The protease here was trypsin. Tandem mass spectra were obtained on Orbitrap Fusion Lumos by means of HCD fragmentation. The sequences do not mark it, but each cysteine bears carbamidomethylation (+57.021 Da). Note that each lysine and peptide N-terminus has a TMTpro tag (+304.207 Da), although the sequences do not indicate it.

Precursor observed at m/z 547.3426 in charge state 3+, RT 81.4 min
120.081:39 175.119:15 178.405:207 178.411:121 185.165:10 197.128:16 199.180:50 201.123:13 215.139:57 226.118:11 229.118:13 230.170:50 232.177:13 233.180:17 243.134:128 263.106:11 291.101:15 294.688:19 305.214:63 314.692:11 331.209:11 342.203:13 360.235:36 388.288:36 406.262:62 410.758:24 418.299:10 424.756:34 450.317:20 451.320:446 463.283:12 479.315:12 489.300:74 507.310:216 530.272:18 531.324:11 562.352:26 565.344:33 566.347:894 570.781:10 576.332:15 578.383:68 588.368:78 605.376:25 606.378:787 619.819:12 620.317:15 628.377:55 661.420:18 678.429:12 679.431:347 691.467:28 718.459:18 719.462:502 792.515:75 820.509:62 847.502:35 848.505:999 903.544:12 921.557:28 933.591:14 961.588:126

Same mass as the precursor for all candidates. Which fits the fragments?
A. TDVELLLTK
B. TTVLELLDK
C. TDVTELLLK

B fits best.

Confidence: 99%
Interpreted peaks:
m/z 451.320: y1
m/z 566.347: y2
m/z 679.431: y3
m/z 792.515: y4
m/z 921.557: y5
m/z 406.262: b1
m/z 507.310: b2
m/z 606.378: b3
m/z 719.462: b4
m/z 848.505: b5
m/z 961.588: b6
m/z 661.420: y3-H2O
m/z 903.544: y5-H2O
m/z 489.300: b2-H2O
m/z 588.368: b3-H2O
m/z 479.315: a2
m/z 578.383: a3
m/z 691.467: a4
m/z 933.591: a6
m/z 820.509: prec++
m/z 201.123: internal TV
m/z 215.139: internal LE-CO
m/z 229.118: internal LD
m/z 243.134: internal LE
m/z 342.203: internal VLE
m/z 305.214: tag ion